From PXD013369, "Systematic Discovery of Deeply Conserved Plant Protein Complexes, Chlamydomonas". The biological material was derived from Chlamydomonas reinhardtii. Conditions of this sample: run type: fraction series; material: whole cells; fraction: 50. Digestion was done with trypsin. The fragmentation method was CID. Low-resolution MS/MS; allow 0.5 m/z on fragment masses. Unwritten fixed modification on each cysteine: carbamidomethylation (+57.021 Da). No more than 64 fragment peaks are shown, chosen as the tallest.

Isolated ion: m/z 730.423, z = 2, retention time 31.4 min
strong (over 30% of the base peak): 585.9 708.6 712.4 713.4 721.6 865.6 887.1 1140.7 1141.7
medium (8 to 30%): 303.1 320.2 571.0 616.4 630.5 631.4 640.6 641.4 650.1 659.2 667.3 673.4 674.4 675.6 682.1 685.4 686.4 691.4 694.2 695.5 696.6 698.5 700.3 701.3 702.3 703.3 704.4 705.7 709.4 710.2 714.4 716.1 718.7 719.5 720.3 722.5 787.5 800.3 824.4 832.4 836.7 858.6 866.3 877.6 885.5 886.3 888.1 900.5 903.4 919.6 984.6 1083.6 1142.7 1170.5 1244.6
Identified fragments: b2-NH3 at 303.1, b2 at 320.2, y11++ at 571.0, b6 at 673.4, y6 at 674.4, p-H2O++ at 721.6, y7 at 787.5, y8 at 858.6, b8 at 885.5, b9 at 984.6, b10 at 1083.6, y11 at 1140.7, y11 iso1 at 1141.7
Top candidate: YRPGQAIVVVTTR (prob. 99%)
Formula: C65H110N20O18
Explained intensity: 27%
Bonds covered: 7 of 12
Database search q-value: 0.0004
Source protein: Pyruvate kinase (CHLRE_03g144847v5, A0A2K3DV78)
Precursor neutral mass: 1458.831 Da
Order not shown by the fragments: Y1-R2, P3-Q5, T11-R13